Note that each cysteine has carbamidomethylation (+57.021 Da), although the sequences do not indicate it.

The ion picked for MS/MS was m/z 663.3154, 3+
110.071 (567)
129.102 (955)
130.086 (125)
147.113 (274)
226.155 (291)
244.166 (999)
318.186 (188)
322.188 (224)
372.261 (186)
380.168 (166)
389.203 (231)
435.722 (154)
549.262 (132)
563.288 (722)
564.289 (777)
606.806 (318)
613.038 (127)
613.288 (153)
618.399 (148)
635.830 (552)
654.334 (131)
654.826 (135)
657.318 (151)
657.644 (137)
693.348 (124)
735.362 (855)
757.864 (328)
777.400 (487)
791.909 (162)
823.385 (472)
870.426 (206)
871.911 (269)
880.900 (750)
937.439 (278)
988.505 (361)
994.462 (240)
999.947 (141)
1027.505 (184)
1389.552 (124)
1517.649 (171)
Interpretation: SGTCIPLHDHPGMHGMLK
Reliability: 0.90
Chemical formula: C84H134N26O24S3; Share of listed intensity explained: 30%; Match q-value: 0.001; Protein match: 2-aminoethanethiol dioxygenase (Ado, Q6PDY2); Position in protein: 93-110; Measured neutral mass: 1986.924 Da
Ion assignments: 110.071 = imm. H, 129.102 = y1-H2O, 130.086 = y1-NH3, 147.113 = y1, 435.722 = y8 2+, 657.318 = prec-H2O 3+, 657.644 = prec-NH3 3+, 735.362 = y13 2+, 791.909 = y14 2+, 870.426 = y8, 871.911 = y15 2+

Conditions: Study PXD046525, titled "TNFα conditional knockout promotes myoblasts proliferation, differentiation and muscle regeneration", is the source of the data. Organism: Mus musculus. Sample details: material: primary myoblasts; genotype: floxed control (Tnf flox); time: 2 days differentiation; extract: cytoplasmic protein fraction. The digest was prepared with trypsin. MS instrument: Orbitrap Exploris 480 | fragmentation: HCD.